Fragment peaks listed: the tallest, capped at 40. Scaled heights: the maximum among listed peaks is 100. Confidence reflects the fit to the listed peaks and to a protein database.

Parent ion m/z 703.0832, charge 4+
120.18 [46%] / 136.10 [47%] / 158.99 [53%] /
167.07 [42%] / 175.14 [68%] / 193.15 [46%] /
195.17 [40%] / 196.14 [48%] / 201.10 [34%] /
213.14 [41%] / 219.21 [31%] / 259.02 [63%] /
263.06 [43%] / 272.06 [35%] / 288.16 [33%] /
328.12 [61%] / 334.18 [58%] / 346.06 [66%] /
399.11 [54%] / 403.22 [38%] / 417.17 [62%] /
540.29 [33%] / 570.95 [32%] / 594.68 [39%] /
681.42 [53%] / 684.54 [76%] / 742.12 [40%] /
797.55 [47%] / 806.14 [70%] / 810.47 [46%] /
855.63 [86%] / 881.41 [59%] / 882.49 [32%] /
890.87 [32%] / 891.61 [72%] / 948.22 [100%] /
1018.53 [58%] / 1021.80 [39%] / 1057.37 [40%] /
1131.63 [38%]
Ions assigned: 175.14 is y1, 403.22 is y3, 540.29 is y4, 810.47 is y7, 881.41 is y8, 1018.53 is y9, 1131.63 is y10, 684.54 is y12²⁺, 742.12 is y13²⁺, 806.14 is y14²⁺, 855.63 is y15²⁺, 570.95 is y15³⁺, 890.87 is y16²⁺, 594.68 is y16³⁺, 948.22 is y17²⁺, 1021.80 is y18²⁺, 1057.37 is y19²⁺, 120.18 is immonium F, 882.49 is y8 13C
Best candidate: EM(+15.99)SAFDAFNAVQDHVLHAAQAHIDR [high, 99%]
Modified residues: oxidation on M2; Formula: C121H181N37O39S; Intensity explained: 49%; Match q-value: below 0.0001; Organism: Mycolicibacterium smegmatis; Measured neutral mass: 2808.304 Da

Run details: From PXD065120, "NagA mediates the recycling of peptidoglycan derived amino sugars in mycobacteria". Sample organism: Mycolicibacterium smegmatis. Sample details: material: whole cells; medium: Middlebrook 7H9; time: mid-exponential phase (OD600 0.8); genotype: nagA deletion mutant. Proteins were digested with trypsin. Data acquired on Orbitrap Fusion. Fragment tolerance: 0.5 m/z.